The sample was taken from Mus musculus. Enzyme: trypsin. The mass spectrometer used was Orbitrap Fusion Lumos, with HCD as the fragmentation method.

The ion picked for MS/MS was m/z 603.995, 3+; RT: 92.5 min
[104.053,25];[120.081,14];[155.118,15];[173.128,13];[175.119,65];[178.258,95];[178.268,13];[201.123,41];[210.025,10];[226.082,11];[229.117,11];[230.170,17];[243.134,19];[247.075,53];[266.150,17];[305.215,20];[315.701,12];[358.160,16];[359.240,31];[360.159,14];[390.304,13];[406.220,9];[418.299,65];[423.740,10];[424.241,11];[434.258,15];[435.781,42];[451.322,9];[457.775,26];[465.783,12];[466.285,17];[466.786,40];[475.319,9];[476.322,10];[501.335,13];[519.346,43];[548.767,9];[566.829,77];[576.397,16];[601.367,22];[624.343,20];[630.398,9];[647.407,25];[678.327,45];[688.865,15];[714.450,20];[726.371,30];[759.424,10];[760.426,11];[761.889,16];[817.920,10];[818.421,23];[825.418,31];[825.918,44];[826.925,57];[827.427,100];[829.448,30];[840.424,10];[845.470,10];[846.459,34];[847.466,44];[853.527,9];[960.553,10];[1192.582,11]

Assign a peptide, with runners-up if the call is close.
[+304.2071]-EEDFDRLLEALR
Assignment confidence: 0.99

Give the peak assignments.
120.081	imm. F
175.119	y(1)
305.215	cleaved tag
359.240	y(3)
434.258	b(1)
435.781	y(7)++
548.767	b(6)++
566.829	y(9)++
601.367	y(5)
624.343	y(10)++
678.327	b(3)
688.865	y(11)++
714.450	y(6)
726.371	b(9)++
761.889	b(10)++
853.527	y(7)-NH3
1192.582	b(7)-NH3

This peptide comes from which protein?
Paladin (Pald1, P70261), residues 638 to 649.

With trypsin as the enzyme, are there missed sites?
Yes; the enzyme missed 1, after R6.

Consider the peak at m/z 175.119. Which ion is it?
m/z 175.119 corresponds to y(1), i.e. the last residue (R), charge 1+.

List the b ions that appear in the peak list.
b1, b3, b6, b9 and b10.